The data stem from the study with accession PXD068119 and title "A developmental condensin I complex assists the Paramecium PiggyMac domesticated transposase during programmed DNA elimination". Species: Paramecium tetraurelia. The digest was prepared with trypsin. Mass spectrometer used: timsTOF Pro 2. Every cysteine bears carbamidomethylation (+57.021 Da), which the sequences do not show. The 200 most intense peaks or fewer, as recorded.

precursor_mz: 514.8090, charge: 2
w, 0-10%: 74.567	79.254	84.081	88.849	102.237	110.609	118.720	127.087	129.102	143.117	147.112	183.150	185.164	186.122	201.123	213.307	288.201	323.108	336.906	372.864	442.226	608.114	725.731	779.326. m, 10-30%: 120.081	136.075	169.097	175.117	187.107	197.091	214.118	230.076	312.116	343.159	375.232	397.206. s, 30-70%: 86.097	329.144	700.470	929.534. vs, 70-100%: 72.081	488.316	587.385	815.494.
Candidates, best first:
  VNDLVLSIR	confident
Mods: none; Elemental formula: C45H81N13O14; Theoretical neutral mass: 1027.6026 Da; Mass error: +0.8 ppm; Explained intensity: 80%; Protein's organism: Paramecium tetraurelia; Order not shown by the fragments: none
Assigned peaks: immonium V at 72.081, immonium L/I at 86.097, y1 at 175.117, a2 at 186.122, b2-NH3 at 197.091, int(LS) at 201.123, b2 at 214.118, int(ND) at 230.076, y2 at 288.201, b3-NH3 at 312.116, b3 at 329.144, int(NDL) at 343.159, y3 at 375.232, b4 at 442.226, y4 at 488.316, y5 at 587.385, y6 at 700.470, y7 at 815.494, y8 at 929.534